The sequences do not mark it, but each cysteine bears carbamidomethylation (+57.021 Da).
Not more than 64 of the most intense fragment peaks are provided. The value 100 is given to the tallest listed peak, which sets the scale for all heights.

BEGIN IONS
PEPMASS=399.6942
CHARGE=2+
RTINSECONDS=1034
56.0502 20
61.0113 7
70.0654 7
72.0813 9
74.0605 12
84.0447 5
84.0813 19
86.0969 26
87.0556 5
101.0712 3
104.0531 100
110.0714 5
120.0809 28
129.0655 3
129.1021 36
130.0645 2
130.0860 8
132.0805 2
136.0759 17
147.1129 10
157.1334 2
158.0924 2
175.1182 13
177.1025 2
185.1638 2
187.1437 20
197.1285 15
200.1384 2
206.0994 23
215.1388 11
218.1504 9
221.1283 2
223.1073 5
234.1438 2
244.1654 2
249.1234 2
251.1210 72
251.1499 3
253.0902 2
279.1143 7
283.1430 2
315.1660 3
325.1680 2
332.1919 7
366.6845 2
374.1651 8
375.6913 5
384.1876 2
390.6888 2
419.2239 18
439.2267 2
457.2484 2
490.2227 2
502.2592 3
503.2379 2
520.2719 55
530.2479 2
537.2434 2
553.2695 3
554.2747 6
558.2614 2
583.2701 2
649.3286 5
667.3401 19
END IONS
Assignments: 147.1129 -> y1 +K | 218.1504 -> y2 +A | 332.1919 -> y3 +N | 419.2239 -> y4 +S | 520.2719 -> y5 +T | 667.3401 -> y6 +F | 279.1143 -> b2 +MF | 129.1021 -> y1-H2O | 130.0860 -> y1-NH3 | 200.1384 -> y2-H2O | 315.1660 -> y3-NH3 | 502.2592 -> y5-H2O | 649.3286 -> y6-H2O | 325.1680 -> y6-H2O++ | 251.1210 -> a2 | 390.6888 -> parent-H2O++ | 221.1283 -> internal FT-CO | 249.1234 -> internal FT | 374.1651 -> internal TSNA | 74.0605 -> imm. T | 84.0813 -> imm. K-NH3 | 87.0556 -> imm. N | 104.0531 -> imm. M | 120.0809 -> imm. F
Peptide call: MFTSNAK (99%)
Modified residues: none | Molecular formula: C34H55N9O11S | Calculated mass: 797.3742 Da | Cleavages seen: 6 of 6 | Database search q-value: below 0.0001 | From protein: 40S ribosomal protein S7 (100114772, A0A7M7QMA7) | Organism: Nasonia vitripennis | Neutral mass: 797.374 Da

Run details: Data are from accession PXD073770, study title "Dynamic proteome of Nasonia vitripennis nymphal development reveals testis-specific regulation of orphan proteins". The origin of the sample is Nasonia vitripennis. Digested with trypsin. Acquisition was done on Q Exactive HF.